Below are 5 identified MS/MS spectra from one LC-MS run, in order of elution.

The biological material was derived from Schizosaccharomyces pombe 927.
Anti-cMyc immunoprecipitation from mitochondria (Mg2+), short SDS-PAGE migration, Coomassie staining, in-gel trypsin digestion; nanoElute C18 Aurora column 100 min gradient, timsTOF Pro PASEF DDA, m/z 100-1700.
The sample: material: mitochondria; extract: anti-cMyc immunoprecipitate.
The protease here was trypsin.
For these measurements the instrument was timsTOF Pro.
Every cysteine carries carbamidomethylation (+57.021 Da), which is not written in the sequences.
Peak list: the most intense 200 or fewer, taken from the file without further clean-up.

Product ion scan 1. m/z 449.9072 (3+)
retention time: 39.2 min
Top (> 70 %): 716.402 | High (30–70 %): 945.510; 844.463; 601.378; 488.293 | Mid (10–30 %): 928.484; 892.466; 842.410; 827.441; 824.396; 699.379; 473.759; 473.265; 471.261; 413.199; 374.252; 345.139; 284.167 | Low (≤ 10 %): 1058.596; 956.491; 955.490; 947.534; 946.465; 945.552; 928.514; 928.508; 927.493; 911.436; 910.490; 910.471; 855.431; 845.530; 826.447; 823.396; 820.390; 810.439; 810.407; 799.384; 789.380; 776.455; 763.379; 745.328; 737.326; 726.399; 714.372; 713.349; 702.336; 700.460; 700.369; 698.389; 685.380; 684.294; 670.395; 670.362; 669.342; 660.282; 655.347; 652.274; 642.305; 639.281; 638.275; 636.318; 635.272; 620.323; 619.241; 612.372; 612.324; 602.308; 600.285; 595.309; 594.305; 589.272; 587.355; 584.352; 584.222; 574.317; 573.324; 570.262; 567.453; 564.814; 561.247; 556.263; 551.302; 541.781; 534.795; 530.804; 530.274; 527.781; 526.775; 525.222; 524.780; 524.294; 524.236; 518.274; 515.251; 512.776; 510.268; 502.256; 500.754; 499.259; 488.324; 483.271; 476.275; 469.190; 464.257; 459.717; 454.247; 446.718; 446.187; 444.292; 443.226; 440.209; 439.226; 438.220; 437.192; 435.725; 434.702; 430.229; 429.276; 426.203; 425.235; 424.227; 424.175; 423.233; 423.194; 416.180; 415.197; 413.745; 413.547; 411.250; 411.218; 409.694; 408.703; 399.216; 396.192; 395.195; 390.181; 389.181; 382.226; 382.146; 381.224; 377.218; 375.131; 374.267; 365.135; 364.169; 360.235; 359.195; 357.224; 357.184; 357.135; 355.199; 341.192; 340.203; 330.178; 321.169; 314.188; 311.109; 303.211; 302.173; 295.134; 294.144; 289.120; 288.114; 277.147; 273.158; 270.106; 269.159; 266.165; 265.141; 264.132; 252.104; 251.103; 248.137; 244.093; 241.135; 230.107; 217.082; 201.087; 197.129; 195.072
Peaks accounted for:
- 303.211: y2
- 374.252: y3
- 488.293: y4
- 601.378: y5
- 716.402: y6
- 844.463: y7
- 945.510: y8
- 473.265: y8++
- 1058.596: y9
- 573.324: y10++
- 201.087: b2
- 288.114: b3
- 502.256: b5
- 745.328: b7
- 357.224: y3-NH3
- 471.261: y4-NH3
- 584.352: y5-NH3
- 698.389: y6-H2O
- 699.379: y6-NH3
- 826.447: y7-H2O
- 827.441: y7-NH3
- 927.493: y8-H2O
- 928.484: y8-NH3
- 464.257: y8-H2O++
- 564.814: y10-NH3++
- 270.106: b3-H2O
- 217.082: internal ES
- 244.093: internal QD
- 302.173: internal SIT
- 345.139: internal TQD
- 430.229: internal SITQ
- 289.120: b3 iso1
Match: AESITQDLNAKR with an M+2 precursor (confident, 99%)
Theoretical neutral mass: 1344.6997 Da
Share of listed intensity explained: 49%
Precursor neutral mass: 1346.700 Da (M+2 peak)

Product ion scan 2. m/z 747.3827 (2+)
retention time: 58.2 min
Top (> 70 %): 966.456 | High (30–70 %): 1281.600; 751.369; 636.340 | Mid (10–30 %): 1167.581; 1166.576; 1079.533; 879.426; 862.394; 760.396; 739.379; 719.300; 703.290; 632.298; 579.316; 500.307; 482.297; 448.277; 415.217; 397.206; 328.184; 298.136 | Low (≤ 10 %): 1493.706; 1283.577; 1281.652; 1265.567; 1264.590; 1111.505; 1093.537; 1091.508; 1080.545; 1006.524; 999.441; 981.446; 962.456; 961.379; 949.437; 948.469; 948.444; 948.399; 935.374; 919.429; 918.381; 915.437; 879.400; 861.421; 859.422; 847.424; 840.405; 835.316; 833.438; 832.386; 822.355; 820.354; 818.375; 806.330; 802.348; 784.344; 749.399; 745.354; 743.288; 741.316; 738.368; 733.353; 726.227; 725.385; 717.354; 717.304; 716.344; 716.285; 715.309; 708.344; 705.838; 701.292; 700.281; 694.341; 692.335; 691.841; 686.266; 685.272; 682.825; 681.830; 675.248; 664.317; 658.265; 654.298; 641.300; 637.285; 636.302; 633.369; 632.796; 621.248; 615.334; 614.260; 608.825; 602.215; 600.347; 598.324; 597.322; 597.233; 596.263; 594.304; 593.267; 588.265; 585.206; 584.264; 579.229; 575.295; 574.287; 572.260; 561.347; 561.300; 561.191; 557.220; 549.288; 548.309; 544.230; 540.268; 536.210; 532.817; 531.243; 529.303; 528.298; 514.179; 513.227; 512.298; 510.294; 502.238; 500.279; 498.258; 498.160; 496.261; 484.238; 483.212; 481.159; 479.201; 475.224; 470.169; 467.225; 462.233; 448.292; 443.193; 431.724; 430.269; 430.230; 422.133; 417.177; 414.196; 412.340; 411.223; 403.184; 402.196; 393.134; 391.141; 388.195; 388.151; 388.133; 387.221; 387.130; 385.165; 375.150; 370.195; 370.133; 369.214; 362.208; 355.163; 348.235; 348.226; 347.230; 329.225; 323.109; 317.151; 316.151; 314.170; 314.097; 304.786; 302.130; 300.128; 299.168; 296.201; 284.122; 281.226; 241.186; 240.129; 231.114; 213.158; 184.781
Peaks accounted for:
- 347.230: y3
- 448.277: y4
- 579.316: y5
- 636.340: y6
- 751.369: y7
- 879.426: y8
- 966.456: y9
- 1079.533: y10
- 540.268: y10++
- 1166.576: y11
- 1281.600: y12
- 641.300: y12++
- 213.158: b2
- 328.184: b3
- 415.217: b4
- 528.298: b5
- 615.334: b6
- 915.437: b9
- 430.269: y4-H2O
- 561.300: y5-H2O
- 733.353: y7-H2O
- 861.421: y8-H2O
- 862.394: y8-NH3
- 948.444: y9-H2O
- 949.437: y9-NH3
- 475.224: y9-NH3++
- 1264.590: y12-NH3
- 632.298: y12-H2O++
- 681.830: y13-H2O++
- 397.206: b4-H2O
- 510.294: b5-H2O
- 597.322: b6-H2O
- 725.385: b7-H2O
- 840.405: b8-H2O
- 387.221: a4
- 500.307: a5
- 738.368: parent-H2O++
- 316.151: internal DSL
- 403.184: internal DSLS
- 632.796: y12-H2O++ iso1
- 1080.545: y10 iso1
- 1167.581: y11 iso1
Match: IVDSLSQN[Deamidated]GMTVTK (confident, 99%)
Theoretical neutral mass: 1492.7443 Da
Mass error: +4.4 ppm
Share of listed intensity explained: 55%
Precursor neutral mass: 1492.751 Da

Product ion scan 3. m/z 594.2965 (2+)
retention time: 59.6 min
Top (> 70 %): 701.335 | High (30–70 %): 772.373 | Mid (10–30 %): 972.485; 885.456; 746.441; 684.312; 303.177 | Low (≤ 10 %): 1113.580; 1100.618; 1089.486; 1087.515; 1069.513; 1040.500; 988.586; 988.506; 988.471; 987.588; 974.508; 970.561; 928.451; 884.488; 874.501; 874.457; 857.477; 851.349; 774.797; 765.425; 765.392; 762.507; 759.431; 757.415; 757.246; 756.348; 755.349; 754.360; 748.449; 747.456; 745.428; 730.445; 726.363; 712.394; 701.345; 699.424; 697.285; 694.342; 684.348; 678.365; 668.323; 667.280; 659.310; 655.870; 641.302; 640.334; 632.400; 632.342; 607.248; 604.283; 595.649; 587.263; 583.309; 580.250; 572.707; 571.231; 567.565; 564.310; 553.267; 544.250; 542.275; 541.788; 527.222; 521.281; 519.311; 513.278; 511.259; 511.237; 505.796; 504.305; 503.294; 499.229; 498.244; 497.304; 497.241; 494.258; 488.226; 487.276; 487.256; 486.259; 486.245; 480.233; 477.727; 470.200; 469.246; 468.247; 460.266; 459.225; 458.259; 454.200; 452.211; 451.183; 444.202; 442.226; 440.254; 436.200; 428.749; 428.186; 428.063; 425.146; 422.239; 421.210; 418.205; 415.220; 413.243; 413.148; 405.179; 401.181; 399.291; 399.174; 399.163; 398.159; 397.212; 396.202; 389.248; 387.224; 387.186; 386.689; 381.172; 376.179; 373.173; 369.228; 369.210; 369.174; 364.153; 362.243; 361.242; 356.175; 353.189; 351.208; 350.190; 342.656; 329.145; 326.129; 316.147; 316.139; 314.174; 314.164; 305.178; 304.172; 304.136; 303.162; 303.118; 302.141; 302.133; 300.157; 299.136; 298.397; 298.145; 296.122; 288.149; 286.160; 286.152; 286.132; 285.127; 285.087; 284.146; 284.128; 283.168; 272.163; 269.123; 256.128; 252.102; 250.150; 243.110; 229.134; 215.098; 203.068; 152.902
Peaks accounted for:
- 303.177: y2
- 418.205: y3
- 604.283: y4
- 701.335: y5
- 772.373: y6
- 386.689: y6++
- 885.456: y7
- 972.485: y8
- 1087.515: y9
- 302.133: b3
- 415.220: b4
- 486.259: b5
- 583.309: b6
- 286.152: y2-NH3
- 401.181: y3-NH3
- 684.312: y5-NH3
- 342.656: y5-NH3++
- 754.360: y6-H2O
- 755.349: y6-NH3
- 1069.513: y9-H2O
- 397.212: b4-H2O
- 468.247: b5-H2O
- 387.224: a4
- 458.259: a5
- 203.068: internal DS
- 316.147: internal DSI
- 369.210: internal SIAP
- 387.186: internal DSIA
- 399.163: internal PWD
- 470.200: internal APWD
- 527.222: internal PWDQ
- 756.348: y6-NH3 iso1
Match: VDSIAPWDQR with an M+1 precursor (confident, 99%)
Theoretical neutral mass: 1185.5778 Da
Share of listed intensity explained: 59%
Precursor neutral mass: 1186.578 Da (M+1 peak)

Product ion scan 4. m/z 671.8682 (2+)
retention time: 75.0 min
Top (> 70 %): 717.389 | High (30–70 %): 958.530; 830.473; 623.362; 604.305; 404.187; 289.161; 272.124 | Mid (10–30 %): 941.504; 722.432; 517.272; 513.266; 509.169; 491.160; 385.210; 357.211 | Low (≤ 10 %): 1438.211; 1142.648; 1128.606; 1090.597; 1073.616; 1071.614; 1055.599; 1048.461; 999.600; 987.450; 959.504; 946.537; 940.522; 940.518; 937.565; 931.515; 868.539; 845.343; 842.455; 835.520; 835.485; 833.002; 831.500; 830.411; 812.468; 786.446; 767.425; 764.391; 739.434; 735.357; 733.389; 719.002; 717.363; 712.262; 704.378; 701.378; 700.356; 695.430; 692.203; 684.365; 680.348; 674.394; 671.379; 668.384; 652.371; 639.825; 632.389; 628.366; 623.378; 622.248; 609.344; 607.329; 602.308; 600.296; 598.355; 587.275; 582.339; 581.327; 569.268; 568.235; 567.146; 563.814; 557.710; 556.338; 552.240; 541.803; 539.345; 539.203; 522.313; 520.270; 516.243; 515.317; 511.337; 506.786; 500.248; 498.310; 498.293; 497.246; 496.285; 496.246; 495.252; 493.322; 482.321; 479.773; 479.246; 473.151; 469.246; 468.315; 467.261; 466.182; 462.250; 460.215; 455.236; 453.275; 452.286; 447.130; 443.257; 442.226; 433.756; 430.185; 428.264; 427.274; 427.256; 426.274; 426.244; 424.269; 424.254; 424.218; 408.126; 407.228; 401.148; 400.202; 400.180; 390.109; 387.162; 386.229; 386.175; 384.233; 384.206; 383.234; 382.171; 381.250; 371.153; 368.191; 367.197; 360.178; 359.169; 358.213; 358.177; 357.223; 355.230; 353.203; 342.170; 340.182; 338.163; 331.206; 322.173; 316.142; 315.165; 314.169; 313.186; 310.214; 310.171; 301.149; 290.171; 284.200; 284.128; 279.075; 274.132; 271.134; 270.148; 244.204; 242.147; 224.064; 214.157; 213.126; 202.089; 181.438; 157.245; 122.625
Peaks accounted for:
- 289.161: y2
- 404.187: y3
- 517.272: y4
- 604.305: y5
- 717.389: y6
- 830.473: y7
- 958.530: y8
- 479.773: y8++
- 1071.614: y9
- 1142.648: y10
- 272.124: b3
- 385.210: b4
- 513.266: b5
- 739.434: b7
- 386.175: y3-H2O
- 387.162: y3-NH3
- 500.248: y4-NH3
- 587.275: y5-NH3
- 700.356: y6-NH3
- 812.468: y7-H2O
- 407.228: y7-NH3++
- 940.522: y8-H2O
- 941.504: y8-NH3
- 367.197: b4-H2O
- 495.252: b5-H2O
- 357.211: a4
- 242.147: internal IQ
- 313.186: internal AIQ
- 314.169: internal EAI
- 426.274: internal AIQI
- 442.226: internal EAIQ
- 468.315: internal IQIL
Match: AEAIQILSLN[Deamidated]NR (confident, 98%)
Theoretical neutral mass: 1341.7252 Da
Mass error: -2.5 ppm
Share of listed intensity explained: 56%
Precursor neutral mass: 1341.722 Da

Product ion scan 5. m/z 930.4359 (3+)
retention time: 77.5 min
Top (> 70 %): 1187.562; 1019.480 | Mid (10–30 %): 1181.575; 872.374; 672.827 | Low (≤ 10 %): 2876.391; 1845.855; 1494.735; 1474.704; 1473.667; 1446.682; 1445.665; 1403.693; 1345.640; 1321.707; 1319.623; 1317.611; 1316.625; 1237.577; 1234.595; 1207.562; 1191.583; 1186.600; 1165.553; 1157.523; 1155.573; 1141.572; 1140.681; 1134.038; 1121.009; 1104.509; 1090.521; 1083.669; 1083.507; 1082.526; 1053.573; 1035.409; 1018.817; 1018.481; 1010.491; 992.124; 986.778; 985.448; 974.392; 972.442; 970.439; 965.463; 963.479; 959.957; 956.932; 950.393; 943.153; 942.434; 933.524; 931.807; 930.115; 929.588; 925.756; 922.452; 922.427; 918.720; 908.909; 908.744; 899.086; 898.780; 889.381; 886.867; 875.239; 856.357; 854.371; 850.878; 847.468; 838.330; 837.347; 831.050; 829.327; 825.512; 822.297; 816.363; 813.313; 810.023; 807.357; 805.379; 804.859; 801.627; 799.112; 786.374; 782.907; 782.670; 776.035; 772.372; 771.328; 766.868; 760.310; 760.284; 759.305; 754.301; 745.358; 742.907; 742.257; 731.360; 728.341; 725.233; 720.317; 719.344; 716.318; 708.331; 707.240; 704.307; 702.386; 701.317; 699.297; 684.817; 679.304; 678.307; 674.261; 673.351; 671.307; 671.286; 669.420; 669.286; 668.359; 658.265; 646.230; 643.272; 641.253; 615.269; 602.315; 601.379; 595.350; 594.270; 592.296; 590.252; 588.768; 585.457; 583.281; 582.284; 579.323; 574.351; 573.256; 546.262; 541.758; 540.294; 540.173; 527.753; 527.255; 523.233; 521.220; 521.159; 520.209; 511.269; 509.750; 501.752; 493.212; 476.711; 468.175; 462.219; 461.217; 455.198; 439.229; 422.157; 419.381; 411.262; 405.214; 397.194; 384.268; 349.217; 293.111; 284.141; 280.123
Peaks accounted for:
- 678.307: y7
- 922.427: y9
- 1019.480: y10
- 1090.521: y11
- 1187.562: y12
- 1316.625: y13
- 1445.665: y14
- 804.859: y15++
- 831.050: y23+++
- 527.255: b5
- 771.328: b7
- 872.374: b8
- 1082.526: b10
- 1181.575: b11
- 1473.667: b13
- 573.256: y6-H2O
- 807.357: y8-H2O
- 1237.577: y23-NH3++
- 754.301: b7-NH3
- 854.371: b8-H2O
- 411.262: internal TPLV
- 422.157: internal YEE
- 602.315: internal PLVYE
- 731.360: internal PLVYEE
- 679.304: y7 iso1
Match: INANNDETPLVYEEPAPPFSGQSN[Deamidated]GK (fairly confident, 85%); else anything else (doubtful, 15%)
Theoretical neutral mass: 2788.2828 Da
Mass error: +1.1 ppm
Share of listed intensity explained: 46%
Precursor neutral mass: 2788.286 Da